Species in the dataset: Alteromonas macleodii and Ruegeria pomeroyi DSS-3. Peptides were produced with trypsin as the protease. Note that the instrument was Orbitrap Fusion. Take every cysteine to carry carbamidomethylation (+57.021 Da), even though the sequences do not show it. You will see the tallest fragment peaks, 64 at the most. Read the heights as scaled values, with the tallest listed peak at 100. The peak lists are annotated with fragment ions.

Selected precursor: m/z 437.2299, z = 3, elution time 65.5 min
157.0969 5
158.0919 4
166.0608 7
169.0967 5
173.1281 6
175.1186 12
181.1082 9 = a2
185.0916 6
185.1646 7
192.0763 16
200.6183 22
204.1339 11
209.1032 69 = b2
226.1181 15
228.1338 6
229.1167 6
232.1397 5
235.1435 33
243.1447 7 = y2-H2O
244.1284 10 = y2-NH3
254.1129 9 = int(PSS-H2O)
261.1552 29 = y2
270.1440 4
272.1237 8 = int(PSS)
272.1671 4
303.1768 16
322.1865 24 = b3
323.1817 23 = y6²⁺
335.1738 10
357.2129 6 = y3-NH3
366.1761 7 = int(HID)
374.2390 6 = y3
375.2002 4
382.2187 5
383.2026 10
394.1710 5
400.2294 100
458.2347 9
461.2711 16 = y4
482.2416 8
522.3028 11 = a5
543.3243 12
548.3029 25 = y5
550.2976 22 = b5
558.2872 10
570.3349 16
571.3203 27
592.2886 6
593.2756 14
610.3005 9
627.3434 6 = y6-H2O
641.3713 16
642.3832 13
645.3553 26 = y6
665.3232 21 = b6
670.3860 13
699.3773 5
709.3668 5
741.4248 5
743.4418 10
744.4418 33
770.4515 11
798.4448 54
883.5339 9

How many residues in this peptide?
Residue count: 12.

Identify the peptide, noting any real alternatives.
AHIDIDPSSINK [almost certain]
Further peaks fit a co-eluting peptide: VRDSIVAGIPAGR (3+), giving 175.1186 = y1, 232.1397 = y2, 303.1768 = y3, 400.2294 = y4, 458.2347 = b4, 570.3349 = y6, 571.3203 = b5, 641.3713 = y7, 670.3860 = b6, 741.4248 = b7, 798.4448 = b8